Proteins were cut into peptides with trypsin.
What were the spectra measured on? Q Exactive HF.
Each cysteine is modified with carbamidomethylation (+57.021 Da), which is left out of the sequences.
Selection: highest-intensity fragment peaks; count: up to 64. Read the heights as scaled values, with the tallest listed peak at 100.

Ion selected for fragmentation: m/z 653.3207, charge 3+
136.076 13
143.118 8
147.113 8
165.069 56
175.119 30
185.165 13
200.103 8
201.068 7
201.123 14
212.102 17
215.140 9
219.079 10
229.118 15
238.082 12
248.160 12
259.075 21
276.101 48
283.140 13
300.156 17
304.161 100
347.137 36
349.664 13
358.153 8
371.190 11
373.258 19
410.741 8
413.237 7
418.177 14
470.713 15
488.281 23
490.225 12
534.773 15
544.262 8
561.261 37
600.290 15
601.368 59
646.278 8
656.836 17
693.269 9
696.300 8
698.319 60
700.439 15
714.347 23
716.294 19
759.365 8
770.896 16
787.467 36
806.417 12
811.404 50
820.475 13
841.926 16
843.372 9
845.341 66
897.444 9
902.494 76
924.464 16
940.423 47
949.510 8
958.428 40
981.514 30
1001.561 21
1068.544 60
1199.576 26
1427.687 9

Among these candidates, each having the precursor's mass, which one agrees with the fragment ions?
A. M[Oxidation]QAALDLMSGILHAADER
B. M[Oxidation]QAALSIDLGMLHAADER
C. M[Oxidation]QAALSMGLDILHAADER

(A)

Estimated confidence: firm, 99%
Fragment ions:
y1: 175.119
y2: 304.161
y4: 490.225
y5: 561.261
y6: 698.319
y6^2: 349.664
y7: 811.404
y9: 981.514
y10: 1068.544
y10^2: 534.773
y11: 1199.576
y11^2: 600.290
y12^2: 656.836
y13: 1427.687
y13^2: 714.347
y14^2: 770.896
y15^2: 806.417
y16^2: 841.926
b2: 276.101
b3: 347.137
b4: 418.177
b6: 646.278
b7: 759.365
y17-NH3^2: 897.444
b2-CH4SO: 212.102
b2-NH3: 259.075
b3-CH4SO: 283.140
int. QA: 200.103
int. MS-H2O: 201.068
int. LD-CO: 201.123
int. MS: 219.079
int. LD: 229.118
int. ALD: 300.156
int. AALD: 371.190
int. ALDL: 413.237
Likely also present: GHYTEGAELVDSVLDVVR (3+, m/z 653.67): b3 358.153, y3 373.258, y4 488.281, y5 601.368, b7 716.294, y7 787.467, b8 845.341, y8 902.494, b9 958.428, y9 1001.561